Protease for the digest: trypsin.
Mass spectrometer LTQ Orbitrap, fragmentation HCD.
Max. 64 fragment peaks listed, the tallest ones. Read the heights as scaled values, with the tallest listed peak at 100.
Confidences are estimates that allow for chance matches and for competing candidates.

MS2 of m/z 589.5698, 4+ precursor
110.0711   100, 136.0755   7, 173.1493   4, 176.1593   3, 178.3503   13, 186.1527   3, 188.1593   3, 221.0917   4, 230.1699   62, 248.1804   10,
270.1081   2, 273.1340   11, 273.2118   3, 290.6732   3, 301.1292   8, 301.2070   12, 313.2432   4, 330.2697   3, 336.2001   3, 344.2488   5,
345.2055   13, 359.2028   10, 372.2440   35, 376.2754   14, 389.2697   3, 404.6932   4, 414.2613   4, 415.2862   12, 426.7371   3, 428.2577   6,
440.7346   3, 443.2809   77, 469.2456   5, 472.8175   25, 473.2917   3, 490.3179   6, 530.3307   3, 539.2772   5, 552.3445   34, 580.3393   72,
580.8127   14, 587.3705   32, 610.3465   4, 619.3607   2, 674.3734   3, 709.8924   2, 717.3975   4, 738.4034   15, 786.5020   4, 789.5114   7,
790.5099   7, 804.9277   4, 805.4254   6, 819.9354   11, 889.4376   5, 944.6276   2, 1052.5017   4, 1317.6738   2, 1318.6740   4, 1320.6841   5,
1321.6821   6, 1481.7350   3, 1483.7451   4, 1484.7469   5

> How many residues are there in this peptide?
Number of residues: 15.

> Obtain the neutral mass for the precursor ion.
2354.250 Da. Working: subtract the proton mass 1.00728 from the m/z, then multiply by 4.

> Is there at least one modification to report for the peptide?
Yes, the peptide carries a TMT 6/10/11-plex tag on the N-terminus, carbamidomethylation on C10, a TMT 6/10/11-plex tag on K12 and a TMT 6/10/11-plex tag on K15.

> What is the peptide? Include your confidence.
[TMT6plex]-AAAHHYGAQC[Carbamidomethyl]DK[TMT6plex]PNK[TMT6plex]
Chance of being right: 0.99

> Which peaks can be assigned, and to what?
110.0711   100 immonium H, 136.0755   7 immonium Y, 173.1493   4 n/a, 176.1593   3 n/a, 178.3503   13 n/a, 186.1527   3 n/a, 188.1593   3 n/a, 221.0917   4 int(YG), 230.1699   62 cleaved tag, 248.1804   10 n/a,
270.1081   2 n/a, 273.1340   11 int(HY-CO), 273.2118   3 a1, 290.6732   3 b4 2+, 301.1292   8 int(HY), 301.2070   12 b1, 313.2432   4 n/a, 330.2697   3 n/a, 336.2001   3 n/a, 344.2488   5 a2,
345.2055   13 n/a, 359.2028   10 b5 2+, 372.2440   35 b2, 376.2754   14 y1, 389.2697   3 n/a, 404.6932   4 n/a, 414.2613   4 n/a, 415.2862   12 a3, 426.7371   3 n/a, 428.2577   6 n/a,
440.7346   3 b6 2+, 443.2809   77 b3, 469.2456   5 b7 2+, 472.8175   25 y4 2+, 473.2917   3 y2-NH3, 490.3179   6 y2, 530.3307   3 y5 2+, 539.2772   5 n/a, 552.3445   34 a4, 580.3393   72 b4,
580.8127   14 n/a, 587.3705   32 y3, 610.3465   4 y6 2+, 619.3607   2 n/a, 674.3734   3 y7 2+, 709.8924   2 y8 2+, 717.3975   4 b5, 738.4034   15 y9 2+, 786.5020   4 n/a, 789.5114   7 n/a,
790.5099   7 n/a, 804.9277   4 n/a, 805.4254   6 n/a, 819.9354   11 y10 2+, 889.4376   5 n/a, 944.6276   2 y4, 1052.5017   4 n/a, 1317.6738   2 n/a, 1318.6740   4 n/a, 1320.6841   5 n/a,
1321.6821   6 n/a, 1481.7350   3 n/a, 1483.7451   4 n/a, 1484.7469   5 n/a

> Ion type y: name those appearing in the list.
y1, y2, y3, y4, y5, y6, y7, y8, y9 and y10.